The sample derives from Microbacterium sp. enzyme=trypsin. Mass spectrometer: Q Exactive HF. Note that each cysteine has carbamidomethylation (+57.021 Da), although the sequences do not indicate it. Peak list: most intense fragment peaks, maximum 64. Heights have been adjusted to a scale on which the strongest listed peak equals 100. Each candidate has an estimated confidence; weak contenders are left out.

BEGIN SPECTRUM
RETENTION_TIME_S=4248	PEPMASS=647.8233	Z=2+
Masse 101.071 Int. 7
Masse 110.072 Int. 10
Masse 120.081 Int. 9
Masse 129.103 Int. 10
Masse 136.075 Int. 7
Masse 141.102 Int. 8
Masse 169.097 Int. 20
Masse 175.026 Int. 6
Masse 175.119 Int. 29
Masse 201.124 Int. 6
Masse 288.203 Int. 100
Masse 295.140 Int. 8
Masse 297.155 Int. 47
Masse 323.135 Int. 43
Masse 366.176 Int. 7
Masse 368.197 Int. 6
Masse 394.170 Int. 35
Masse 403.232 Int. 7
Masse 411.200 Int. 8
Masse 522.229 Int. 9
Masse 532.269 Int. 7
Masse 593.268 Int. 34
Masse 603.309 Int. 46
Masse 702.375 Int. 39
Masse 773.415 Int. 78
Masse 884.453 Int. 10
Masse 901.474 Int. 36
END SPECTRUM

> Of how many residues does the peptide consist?
It contains 12 residues.

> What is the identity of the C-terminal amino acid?
R, that is, arginine.

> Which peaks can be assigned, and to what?
immonium Q at 101.071, internal-PA-CO at 141.102, internal-PA at 169.097, y1 at 175.119, y2 at 288.203, a3 at 295.140, internal-PAQ at 297.155, b3 at 323.135, a4 at 366.176, b4 at 394.170, y3 at 403.232, internal-NPAQ at 411.200, b5 at 522.229, y4 at 532.269, b6 at 593.268, y5 at 603.309, y6 at 702.375, y7 at 773.415, y8-NH3 at 884.453, y8 at 901.474

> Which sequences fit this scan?
- (pyro)-QNPAQAVAEDIR | confident